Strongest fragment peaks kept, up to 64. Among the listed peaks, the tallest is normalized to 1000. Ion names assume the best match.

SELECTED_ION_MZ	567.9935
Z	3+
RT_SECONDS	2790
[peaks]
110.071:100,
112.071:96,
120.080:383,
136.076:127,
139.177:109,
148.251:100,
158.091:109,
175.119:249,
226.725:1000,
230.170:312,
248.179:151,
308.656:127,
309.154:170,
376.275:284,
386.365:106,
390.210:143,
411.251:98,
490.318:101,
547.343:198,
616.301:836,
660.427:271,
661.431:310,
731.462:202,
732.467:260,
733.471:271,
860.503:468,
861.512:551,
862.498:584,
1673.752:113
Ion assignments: 175.119 y_1, 390.210 y_3, 616.301 y_5, 308.656 y_5^2, 490.318 b_2, 547.343 b_3, 660.427 b_4, 731.462 b_5, 860.503 b_6, 158.091 y_1-NH3, 120.080 Imm-F, 230.170 whole tag
Assignment: (+229.16)-FIGLAELIPEQSR
ID confidence: near certain, 99%
Molecular formula: C75[13C]4H129N18[15N]O22
Calculated monoisotopic mass: 1700.9664 Da
Precursor mass error: -4.5 ppm
Backbone bonds with an ion: 8 of 12
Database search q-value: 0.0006
Neutral mass: 1700.959 Da
Order taken from the database: F1-I2, P9-E10, Q11-S12

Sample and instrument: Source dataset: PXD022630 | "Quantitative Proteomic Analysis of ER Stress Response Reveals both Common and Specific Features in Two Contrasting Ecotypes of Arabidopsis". The sample was sourced from Arabidopsis thaliana. Peptides were generated by digestion with trypsin. The instrument was Q Exactive, and the fragmentation method was HCD.